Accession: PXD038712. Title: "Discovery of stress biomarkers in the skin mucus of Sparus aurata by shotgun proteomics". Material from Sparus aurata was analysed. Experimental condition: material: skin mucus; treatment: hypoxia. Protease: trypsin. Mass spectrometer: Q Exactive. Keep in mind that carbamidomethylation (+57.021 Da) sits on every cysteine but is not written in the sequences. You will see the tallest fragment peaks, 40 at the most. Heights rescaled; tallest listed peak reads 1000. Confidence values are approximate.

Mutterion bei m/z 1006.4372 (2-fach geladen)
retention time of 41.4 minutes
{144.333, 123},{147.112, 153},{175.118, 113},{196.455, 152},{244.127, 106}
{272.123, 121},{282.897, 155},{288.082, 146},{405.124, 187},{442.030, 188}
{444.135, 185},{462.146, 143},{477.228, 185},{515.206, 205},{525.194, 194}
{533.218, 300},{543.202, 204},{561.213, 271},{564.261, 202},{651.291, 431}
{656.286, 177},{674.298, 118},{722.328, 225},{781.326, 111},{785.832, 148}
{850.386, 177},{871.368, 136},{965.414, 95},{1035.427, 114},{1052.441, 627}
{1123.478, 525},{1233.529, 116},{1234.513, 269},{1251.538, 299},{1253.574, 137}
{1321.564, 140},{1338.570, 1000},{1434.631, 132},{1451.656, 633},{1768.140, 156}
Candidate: SSDDGVLSQASDQASSSNEK
Certainty: 99%
Mods: none | Calculated mass: 2010.8614 Da | Mass error: -0.8 ppm | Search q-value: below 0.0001 | Protein match: Zona occludens protein 1 (TJP1, A0A671VA51) | Position in protein: 466-485 | Observed mass: 2010.860 Da | Order not fixed by the main ion series: S1-D4, S17-E19
Annotated peaks:
{144.333, 123} <n/a>,{147.112, 153} <y1>,{175.118, 113} <n/a>,{196.455, 152} <n/a>,{244.127, 106} <n/a>
{272.123, 121} <int. DGV>,{282.897, 155} <n/a>,{288.082, 146} <int. DDG>,{405.124, 187} <b4>,{442.030, 188} <n/a>
{444.135, 185} <b5-H2O>,{462.146, 143} <b5>,{477.228, 185} <y4>,{515.206, 205} <n/a>,{525.194, 194} <n/a>
{533.218, 300} <a6>,{543.202, 204} <b6-H2O>,{561.213, 271} <b6>,{564.261, 202} <y5>,{651.291, 431} <y6>
{656.286, 177} <b7-H2O>,{674.298, 118} <b7>,{722.328, 225} <y7>,{781.326, 111} <n/a>,{785.832, 148} <n/a>
{850.386, 177} <y8>,{871.368, 136} <b9-H2O>,{965.414, 95} <y9>,{1035.427, 114} <y10-NH3>,{1052.441, 627} <y10>
{1123.478, 525} <y11>,{1233.529, 116} <y12-H2O>,{1234.513, 269} <y12-NH3>,{1251.538, 299} <y12>,{1253.574, 137} <n/a>
{1321.564, 140} <n/a>,{1338.570, 1000} <y13>,{1434.631, 132} <y14-NH3>,{1451.656, 633} <y14>,{1768.140, 156} <n/a>